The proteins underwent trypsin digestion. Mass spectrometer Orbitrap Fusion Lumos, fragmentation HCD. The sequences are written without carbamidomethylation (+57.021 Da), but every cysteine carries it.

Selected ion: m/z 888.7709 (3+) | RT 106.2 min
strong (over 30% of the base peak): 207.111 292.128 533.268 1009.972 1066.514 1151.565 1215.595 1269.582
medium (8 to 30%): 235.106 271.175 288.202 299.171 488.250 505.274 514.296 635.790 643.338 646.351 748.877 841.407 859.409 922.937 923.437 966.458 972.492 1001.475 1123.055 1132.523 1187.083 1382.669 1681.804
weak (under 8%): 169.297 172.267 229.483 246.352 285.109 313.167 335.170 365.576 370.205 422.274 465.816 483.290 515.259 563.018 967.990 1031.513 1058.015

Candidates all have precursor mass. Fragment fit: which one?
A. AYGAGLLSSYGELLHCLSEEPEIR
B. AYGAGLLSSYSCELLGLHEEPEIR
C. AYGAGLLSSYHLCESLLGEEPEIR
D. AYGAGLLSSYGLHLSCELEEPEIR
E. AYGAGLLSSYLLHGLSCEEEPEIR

Answer: A, AYGAGLLSSYGELLHCLSEEPEIR.

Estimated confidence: 99%
Fragment assignments: {"1009.972": "y17^2", "1066.514": "y18^2", "1151.565": "y20^2", "1215.595": "y22^2", "292.128": "b3", "1269.582": "y10", "207.111": "a2", "533.268": "b6", "966.458": "y16^2", "1132.523": "y9", "1123.055": "y19^2", "514.296": "y4", "235.106": "b2", "923.437": "y15^2 isotope", "505.274": "a6", "841.407": "y14^2", "271.175": "y2-NH3", "299.171": "internal GAGL", "288.202": "y2", "859.409": "y7", "1187.083": "y21^2", "922.937": "y15^2", "1681.804": "y14", "1382.669": "y11", "972.492": "y8", "646.351": "b7", "643.338": "y5", "515.259": "b6-H2O", "313.167": "y5-H2O^2"}